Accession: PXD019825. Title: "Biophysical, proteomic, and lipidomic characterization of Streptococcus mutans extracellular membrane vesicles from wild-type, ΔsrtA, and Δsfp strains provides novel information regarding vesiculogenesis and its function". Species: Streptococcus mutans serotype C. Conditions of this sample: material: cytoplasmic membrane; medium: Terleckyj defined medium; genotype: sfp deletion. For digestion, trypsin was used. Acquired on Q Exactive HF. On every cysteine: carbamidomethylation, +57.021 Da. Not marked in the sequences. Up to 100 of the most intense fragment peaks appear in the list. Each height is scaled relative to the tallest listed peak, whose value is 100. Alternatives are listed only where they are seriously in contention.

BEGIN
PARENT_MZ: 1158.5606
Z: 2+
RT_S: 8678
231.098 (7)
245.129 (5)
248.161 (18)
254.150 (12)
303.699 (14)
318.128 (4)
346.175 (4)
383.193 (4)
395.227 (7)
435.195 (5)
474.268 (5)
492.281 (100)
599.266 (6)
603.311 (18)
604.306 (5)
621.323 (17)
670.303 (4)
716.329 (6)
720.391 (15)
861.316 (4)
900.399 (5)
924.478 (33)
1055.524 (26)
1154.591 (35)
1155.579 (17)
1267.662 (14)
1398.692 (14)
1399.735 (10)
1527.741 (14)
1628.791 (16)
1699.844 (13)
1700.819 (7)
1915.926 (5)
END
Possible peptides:
- GLTESEATEMIVMGFVEPFTK (prob. 99%)
Explained intensity: 87%
Bonds covered: 14 of 20
Measured neutral mass: 2315.107 Da
Order not shown by the fragments: G1-E4, S5-E6, G14-F15, T20-K21
Matched peaks:
231.098,int. TE
245.129,int. PF
248.161,y2+
254.150,b3-H2O+
318.128,int. TES
346.175,int. PFT
383.193,b4-H2O+
395.227,y3+
474.268,y4-H2O+
492.281,y4+
599.266,b6-H2O+
603.311,y5-H2O+
604.306,y5-NH3+
621.323,y5+
670.303,b7-H2O+
720.391,y6+
900.399,b9-H2O+
924.478,y8+
1055.524,y9+
1154.591,y10+
1267.662,y11+
1398.692,y12+
1527.741,y13+
1628.791,y14+
1699.844,y15+
1915.926,y17+